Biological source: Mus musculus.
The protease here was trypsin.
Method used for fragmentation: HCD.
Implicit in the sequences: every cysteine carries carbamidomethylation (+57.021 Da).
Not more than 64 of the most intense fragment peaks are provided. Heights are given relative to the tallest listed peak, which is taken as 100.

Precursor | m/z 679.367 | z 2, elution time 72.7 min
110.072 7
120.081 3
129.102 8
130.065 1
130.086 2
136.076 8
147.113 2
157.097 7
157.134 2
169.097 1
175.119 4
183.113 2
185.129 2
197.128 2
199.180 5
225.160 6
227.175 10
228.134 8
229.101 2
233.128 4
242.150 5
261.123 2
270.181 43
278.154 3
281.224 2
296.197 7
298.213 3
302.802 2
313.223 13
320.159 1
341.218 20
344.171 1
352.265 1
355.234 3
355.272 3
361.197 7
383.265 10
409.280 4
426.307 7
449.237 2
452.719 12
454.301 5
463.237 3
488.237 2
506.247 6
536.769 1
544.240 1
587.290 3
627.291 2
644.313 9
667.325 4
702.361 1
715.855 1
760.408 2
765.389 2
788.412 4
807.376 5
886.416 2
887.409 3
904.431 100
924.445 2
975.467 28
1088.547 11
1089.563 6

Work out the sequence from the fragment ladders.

Precursor record: m/z 679.367 | charge 2+ | neutral mass 1356.719 Da.

Start at 19.018 (water plus a proton) and follow the y series from the C-terminus:
y1 175.119: +156.101 = R
y2 361.197: +186.078 = W
y4 587.290: +226.093 = a mass that would fit E + P
y5 644.313: +57.023 = G
y6 807.376: +163.063 = Y
y7 904.431: +97.055 = P
y8 975.467: +71.036 = A
y9 1088.547: +113.080 = L/I
Step from the final y ion to the whole peptide (MH+): 269.18 = a mass that would fit L/I + R

b ladder from the N-terminus, baseline proton = 1.007:
b(n) 157.097: +156.090 = a mass that would fit R, or G + V
b(n) 270.181: +113.084 = L/I
b(n) 383.265: +113.084 = L/I
b(n) 454.301: +71.036 = A

Together the steps give <156.090>LLAPYG<226.093>WR, with each open stretch written as its mass. L is written for L/I.

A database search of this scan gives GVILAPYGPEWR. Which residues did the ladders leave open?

156.090 = GV (calculated 156.090)
226.093 = PE (calculated 226.095)
The whole peptide comes to 1356.719 Da, against 1356.719 measured.

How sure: almost certain, 99%
Peak identities:
y7: 904.431
b3: 270.181
y8: 975.467
y7²⁺: 452.719
y9: 1088.547
b4: 383.265
int. IL: 227.175
y5: 644.313
imm. Y: 136.076
a2: 129.102
a5: 426.307
y2: 361.197
b2: 157.097
int. IL-CO: 199.180
y6: 807.376
b5: 454.301
y1: 175.119
int. PY-CO: 233.128
y4: 587.290
a4: 355.272
int. ILA: 298.213
y7-NH3: 887.409
y8²⁺: 488.237
int. PY: 261.123
int. LA: 185.129
y7-H2O: 886.416
y5-NH3: 627.291
int. LA-CO: 157.134
int. PYGPE: 544.240
int. AP: 169.097
y2-NH3: 344.171